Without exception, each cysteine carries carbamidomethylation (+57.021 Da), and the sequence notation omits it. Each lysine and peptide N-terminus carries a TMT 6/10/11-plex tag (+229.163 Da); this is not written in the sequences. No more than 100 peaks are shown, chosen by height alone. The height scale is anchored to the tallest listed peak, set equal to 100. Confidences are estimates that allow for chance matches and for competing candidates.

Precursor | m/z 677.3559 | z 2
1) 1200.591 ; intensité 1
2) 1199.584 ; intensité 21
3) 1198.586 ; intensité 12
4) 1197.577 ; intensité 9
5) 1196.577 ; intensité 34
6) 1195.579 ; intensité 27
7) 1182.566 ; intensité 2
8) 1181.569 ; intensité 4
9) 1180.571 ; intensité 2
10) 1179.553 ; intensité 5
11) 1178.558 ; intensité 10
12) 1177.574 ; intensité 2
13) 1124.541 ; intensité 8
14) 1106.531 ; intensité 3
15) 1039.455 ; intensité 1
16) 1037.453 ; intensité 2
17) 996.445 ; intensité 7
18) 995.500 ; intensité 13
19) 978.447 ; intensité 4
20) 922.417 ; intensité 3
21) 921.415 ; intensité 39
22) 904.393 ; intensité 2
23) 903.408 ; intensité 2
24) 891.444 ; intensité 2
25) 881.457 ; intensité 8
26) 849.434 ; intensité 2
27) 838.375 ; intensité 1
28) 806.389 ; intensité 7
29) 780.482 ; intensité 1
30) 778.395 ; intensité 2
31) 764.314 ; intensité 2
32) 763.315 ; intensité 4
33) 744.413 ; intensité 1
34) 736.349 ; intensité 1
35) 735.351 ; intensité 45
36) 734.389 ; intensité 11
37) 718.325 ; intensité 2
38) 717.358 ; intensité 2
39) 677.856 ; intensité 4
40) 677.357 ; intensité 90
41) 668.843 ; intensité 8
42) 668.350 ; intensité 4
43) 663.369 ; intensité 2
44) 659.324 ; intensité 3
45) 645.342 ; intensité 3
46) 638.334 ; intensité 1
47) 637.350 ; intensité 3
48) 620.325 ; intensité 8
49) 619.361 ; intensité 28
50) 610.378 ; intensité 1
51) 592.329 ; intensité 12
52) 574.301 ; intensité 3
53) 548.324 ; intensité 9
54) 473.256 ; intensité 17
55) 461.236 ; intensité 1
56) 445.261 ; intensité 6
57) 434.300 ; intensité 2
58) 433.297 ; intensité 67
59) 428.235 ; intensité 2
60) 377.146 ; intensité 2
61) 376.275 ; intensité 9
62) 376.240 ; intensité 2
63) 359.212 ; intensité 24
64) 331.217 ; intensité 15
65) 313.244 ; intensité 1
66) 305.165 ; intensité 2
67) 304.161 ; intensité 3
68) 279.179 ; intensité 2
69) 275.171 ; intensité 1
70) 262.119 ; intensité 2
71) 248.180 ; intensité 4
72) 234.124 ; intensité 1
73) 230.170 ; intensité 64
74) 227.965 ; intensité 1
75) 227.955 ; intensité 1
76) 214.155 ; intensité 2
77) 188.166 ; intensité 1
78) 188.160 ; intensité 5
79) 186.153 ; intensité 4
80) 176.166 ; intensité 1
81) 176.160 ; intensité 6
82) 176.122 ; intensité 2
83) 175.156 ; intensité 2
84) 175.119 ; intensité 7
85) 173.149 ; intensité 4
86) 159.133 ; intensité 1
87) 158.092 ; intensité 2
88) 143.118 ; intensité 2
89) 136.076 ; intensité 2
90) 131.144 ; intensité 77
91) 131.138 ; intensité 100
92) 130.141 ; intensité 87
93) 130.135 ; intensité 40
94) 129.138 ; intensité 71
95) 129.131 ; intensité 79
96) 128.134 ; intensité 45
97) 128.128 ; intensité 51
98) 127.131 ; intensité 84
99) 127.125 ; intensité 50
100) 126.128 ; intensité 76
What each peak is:
mz,ion
126.128,reporter ion
127.125,reporter ion
127.131,reporter ion
128.128,reporter ion
128.134,reporter ion
129.131,reporter ion
129.138,reporter ion
130.135,reporter ion
130.141,reporter ion
131.138,reporter ion
131.144,reporter ion
230.170,whole tag
234.124,NF-28 internal
262.119,NF internal
331.217,a1
359.212,b1
376.275,y1
377.146,NFD internal
433.297,y2
434.300,y2 iso1
445.261,a2
473.256,b2
548.324,y3
592.329,a3
619.361,y4
620.325,b3
668.350,prec-18^2
668.843,prec-17^2
677.357,prec^2
677.856,prec^2 iso1
717.358,y5-17
718.325,b4-17
734.389,y5
735.351,b4
736.349,b4 iso1
778.395,a5
806.389,b5
881.457,y6
903.408,b6-18
904.393,b6-17
921.415,b6
922.417,b6 iso1
995.500,y7
First choice: ENFDADGK - 99%
Modified residues: only the fixed ones; Calculated mass: 1352.6978 Da; Mass error: -0.4 ppm; Neutral mass: 1352.697 Da; Order not shown by the fragments: none

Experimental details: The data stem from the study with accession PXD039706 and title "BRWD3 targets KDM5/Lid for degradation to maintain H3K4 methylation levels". The biological source of the sample is Drosophila melanogaster. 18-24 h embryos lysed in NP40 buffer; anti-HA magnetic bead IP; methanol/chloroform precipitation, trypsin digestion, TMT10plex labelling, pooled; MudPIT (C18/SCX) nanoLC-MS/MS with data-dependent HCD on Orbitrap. Conditions of this sample: material: embryos; time: 18-24 h after egg laying; extract: anti-HA immunoprecipitation; mixed conditions: BRWD3-HA IP and Oregon-R control IP, 3 replicates each. For digestion, trypsin was used. The instrument was Orbitrap Fusion, and the fragmentation method was HCD.